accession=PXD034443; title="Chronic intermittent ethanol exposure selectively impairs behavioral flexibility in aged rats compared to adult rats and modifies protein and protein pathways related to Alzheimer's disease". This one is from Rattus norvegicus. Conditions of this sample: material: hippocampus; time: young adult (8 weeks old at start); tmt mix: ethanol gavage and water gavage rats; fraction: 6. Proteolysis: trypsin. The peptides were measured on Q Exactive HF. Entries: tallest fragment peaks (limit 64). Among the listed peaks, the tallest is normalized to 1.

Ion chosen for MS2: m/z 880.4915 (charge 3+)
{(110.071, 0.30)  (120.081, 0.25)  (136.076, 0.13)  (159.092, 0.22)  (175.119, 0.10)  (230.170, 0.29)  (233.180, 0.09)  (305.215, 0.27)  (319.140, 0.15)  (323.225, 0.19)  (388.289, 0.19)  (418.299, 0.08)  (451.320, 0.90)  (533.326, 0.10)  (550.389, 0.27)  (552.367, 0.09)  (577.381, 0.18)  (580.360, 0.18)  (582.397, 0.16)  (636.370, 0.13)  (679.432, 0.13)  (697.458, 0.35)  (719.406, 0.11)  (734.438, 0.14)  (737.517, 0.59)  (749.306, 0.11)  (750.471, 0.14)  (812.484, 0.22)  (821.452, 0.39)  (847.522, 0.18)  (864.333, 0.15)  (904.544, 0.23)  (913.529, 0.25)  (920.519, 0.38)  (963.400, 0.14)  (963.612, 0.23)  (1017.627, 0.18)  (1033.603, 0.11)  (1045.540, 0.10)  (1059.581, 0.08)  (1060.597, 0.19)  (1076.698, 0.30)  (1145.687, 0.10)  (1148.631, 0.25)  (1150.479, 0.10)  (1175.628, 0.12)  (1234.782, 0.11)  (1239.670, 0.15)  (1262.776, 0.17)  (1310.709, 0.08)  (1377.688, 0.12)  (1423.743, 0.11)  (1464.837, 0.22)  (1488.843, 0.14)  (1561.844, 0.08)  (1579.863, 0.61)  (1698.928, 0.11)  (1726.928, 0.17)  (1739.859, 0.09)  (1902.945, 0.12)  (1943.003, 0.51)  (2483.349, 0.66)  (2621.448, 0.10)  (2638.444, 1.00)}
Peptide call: [TMTpro]-K[TMTpro]PELWSDDFTDFVK[TMTpro]
Estimated confidence: 0.99
Mods: a TMTpro tag on the N-terminus, a TMTpro tag on K1 and a TMTpro tag on K14
Molecular formula: C105[13C]21H190N20[15N]6O34
Theoretical neutral mass: 2638.4464 Da
Mass error: +2.4 ppm
Protein match: Serine/threonine-protein kinase 3 (Stk3, O54748)
Position in protein: 243-256
Precursor neutral mass: 2638.453 Da
Order not fixed by the main ion series: P2-E3, S6-D7
Annotated peaks: 120.081 [F immonium], 159.092 [W immonium], 305.215 [tag ion], 451.320 [y1], 550.389 [y2], 697.458 [y3], 737.517 [b1], 812.484 [y4], 913.529 [y5], 963.612 [b3], 1045.540 [b12^2], 1060.597 [y6], 1076.698 [b4], 1175.628 [y7], 1234.782 [a5], 1262.776 [b5], 1377.688 [y9], 1464.837 [b7], 1561.844 [b8-H2O], 1579.863 [b8], 1698.928 [a9], 1726.928 [b9], 1902.945 [y13], 1943.003 [b11]